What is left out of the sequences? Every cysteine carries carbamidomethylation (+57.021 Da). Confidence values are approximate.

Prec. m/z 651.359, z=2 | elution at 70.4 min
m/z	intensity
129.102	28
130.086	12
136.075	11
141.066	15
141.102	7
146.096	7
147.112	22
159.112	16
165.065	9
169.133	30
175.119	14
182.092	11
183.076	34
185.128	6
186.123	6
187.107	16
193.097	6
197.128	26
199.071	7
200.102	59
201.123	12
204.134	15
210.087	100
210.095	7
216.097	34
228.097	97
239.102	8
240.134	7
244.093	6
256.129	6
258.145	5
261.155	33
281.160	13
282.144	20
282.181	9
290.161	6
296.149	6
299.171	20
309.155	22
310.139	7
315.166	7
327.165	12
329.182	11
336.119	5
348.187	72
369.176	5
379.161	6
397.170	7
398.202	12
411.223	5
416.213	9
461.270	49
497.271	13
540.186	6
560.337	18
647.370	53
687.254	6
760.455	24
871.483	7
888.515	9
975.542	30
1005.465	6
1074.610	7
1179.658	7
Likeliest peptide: (+26.02)-NSVSQISVLSGGK - 85%
Modifications: an acetaldehyde adduct on the N-terminus | Calculated mass: 1300.6987 Da | Explained intensity: 71% | Cleavages seen: 12 of 12 | Protein: Actin-related protein 2/3 complex subunit 1B (ARPC1B, O15143) | Location: 327-339 | Organism: Homo sapiens | Order not fixed by the main ion series: none
Assigned peaks:
129.102	28	y1-H2O
130.086	12	y1-NH3
136.075	11	?
141.066	15	b1
141.102	7	?
146.096	7	?
147.112	22	y1
159.112	16	?
165.065	9	?
169.133	30	?
175.119	14	?
182.092	11	?
183.076	34	?
185.128	6	?
186.123	6	y2-H2O
187.107	16	y2-NH3
193.097	6	?
197.128	26	?
199.071	7	?
200.102	59	a2
201.123	12	int(IS)
204.134	15	y2
210.087	100	b2-H2O
210.095	7	?
216.097	34	int(SQ)
228.097	97	b2
239.102	8	?
240.134	7	int(LSG-H2O)
244.093	6	?
256.129	6	?
258.145	5	int(LSG)
261.155	33	y3
281.160	13	?
282.144	20	?
282.181	9	?
290.161	6	?
296.149	6	?
299.171	20	a3
309.155	22	b3-H2O
310.139	7	b3-NH3
315.166	7	int(VSQ)
327.165	12	b3
329.182	11	int(SQI)
336.119	5	?
348.187	72	y4
369.176	5	?
379.161	6	?
397.170	7	b4-NH3
398.202	12	?
411.223	5	?
416.213	9	int(SQIS)
461.270	49	y5
497.271	13	?
540.186	6	?
560.337	18	y6
647.370	53	y7
687.254	6	?
760.455	24	y8
871.483	7	y9-NH3
888.515	9	y9
975.542	30	y10
1005.465	6	?
1074.610	7	y11
1179.658	7	?

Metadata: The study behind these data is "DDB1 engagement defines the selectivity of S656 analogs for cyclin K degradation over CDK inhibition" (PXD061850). Organism: Homo sapiens. OCI-AML5 cells treated with DMSO or 8 µM S656 for 5 h, lysed in Triton X-100 buffer, trypsin digested; Q Exactive HF with FAIMS stepping six compensation voltages, m/z 540-661 window; PEAKS X Pro and DEP analysis. Protein cleavage by trypsin. Acquisition details: instrument Q Exactive HF, fragmentation HCD.